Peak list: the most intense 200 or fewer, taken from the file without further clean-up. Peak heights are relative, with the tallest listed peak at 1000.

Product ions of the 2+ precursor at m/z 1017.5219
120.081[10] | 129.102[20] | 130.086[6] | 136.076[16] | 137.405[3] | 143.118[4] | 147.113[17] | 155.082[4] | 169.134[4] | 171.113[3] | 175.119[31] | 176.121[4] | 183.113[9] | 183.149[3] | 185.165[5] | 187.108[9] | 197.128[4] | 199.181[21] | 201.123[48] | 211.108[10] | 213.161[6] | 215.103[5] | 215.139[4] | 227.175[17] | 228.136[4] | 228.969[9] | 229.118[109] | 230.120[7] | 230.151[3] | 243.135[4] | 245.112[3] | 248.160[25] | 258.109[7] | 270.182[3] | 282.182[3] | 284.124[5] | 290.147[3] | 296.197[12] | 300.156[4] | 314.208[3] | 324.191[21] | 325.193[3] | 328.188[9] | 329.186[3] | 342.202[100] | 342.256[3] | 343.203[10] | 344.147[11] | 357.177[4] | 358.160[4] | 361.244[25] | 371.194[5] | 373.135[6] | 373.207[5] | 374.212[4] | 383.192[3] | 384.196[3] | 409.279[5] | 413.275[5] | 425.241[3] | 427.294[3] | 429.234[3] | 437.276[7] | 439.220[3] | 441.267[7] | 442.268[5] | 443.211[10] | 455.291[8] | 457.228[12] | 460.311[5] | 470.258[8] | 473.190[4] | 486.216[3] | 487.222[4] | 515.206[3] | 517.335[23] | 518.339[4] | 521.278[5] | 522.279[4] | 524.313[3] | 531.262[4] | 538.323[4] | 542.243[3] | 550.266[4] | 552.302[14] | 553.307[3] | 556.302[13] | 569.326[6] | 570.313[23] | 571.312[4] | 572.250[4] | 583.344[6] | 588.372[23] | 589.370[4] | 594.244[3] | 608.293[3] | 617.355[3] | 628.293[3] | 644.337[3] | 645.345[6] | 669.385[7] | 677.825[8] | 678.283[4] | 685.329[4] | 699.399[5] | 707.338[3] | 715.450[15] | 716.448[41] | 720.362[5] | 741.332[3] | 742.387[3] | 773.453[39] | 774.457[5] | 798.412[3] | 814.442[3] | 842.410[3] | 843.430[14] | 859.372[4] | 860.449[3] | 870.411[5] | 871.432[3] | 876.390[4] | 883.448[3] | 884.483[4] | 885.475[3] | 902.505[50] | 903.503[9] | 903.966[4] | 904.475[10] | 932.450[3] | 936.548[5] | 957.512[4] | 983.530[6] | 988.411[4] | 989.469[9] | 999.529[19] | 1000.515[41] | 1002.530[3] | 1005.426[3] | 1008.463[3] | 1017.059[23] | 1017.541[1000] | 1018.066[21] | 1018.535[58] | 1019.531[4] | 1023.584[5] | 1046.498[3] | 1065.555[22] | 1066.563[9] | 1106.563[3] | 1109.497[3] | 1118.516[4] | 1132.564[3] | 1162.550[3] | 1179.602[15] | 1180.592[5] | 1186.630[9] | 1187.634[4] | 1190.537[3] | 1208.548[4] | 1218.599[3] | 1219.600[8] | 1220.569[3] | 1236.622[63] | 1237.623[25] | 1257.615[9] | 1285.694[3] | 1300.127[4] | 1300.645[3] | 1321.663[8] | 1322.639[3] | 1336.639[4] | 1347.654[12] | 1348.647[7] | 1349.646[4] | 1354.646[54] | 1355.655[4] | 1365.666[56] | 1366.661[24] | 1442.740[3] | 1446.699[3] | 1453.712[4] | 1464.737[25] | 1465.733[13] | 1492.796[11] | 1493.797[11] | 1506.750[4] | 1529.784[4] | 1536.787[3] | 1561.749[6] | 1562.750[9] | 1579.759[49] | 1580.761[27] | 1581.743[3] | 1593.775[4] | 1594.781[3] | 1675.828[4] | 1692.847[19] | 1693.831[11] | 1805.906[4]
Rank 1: ILDVSGQGGTSWIAVEM(ox)VR [highly likely]
Molecular formula: C88H144N24O29S | Theoretical neutral mass: 2033.0252 Da | Backbone bonds with an ion: 9 of 18 | Stretches of unproven order: G6-Q7, G8-T10, S11-I13, A14-V15, E16-V18
Peak identities: 175.119 y1, 176.121 y1 isotope, 199.181 a2, 227.175 b2, 314.208 a3, 324.191 b3-H2O, 325.193 b3-H2O isotope, 342.202 b3, 343.203 b3 isotope, 413.275 a4, 441.267 b4, 550.266 y4, 720.362 y6, 1106.563 y9, 1321.663 y12, 1442.740 y14-CH4SO, 1506.750 y14, 1593.775 y15, 1594.781 y15 isotope, 1675.828 y16-NH3, 1692.847 y16

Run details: Sample conditions: organism: Metallosphaera javensis; material: whole cells; treatment: none (host monoculture). Peptides were produced with trypsin as the protease. The spectra come from Orbitrap Exploris 480, and fragmentation was by HCD.